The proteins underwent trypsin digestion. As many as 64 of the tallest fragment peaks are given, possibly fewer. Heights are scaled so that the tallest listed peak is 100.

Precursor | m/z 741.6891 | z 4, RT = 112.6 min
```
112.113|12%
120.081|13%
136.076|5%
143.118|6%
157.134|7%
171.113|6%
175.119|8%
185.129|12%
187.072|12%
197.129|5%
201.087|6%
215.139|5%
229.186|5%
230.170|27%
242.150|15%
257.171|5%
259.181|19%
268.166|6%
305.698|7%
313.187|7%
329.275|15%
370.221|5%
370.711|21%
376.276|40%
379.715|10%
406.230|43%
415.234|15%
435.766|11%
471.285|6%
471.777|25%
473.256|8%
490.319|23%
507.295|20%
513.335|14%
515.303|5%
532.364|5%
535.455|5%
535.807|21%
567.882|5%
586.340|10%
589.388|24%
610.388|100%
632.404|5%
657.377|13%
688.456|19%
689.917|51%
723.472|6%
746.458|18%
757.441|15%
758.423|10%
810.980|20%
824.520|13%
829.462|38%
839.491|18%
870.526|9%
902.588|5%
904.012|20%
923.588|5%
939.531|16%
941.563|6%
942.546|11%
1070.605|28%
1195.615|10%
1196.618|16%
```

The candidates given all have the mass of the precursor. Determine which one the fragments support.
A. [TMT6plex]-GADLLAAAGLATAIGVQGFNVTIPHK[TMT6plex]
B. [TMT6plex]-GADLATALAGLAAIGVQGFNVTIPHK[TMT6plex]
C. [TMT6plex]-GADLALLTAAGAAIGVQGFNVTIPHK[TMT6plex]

The answer is B.

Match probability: 0.90
What each peak is: 120.081 (Imm-F), 230.170 (tag ion), 242.150 (internal-LAG), 257.171 (y2++), 305.698 (y3++), 313.187 (internal-ALAG), 376.276 (y1), 473.256 (b3), 513.335 (y2), 586.340 (b4), 610.388 (y3), 657.377 (b5), 723.472 (y4), 758.423 (b6), 810.980 (y13-H2O++), 824.520 (y5), 829.462 (b7), 923.588 (y6), 942.546 (b8), 1070.605 (b10)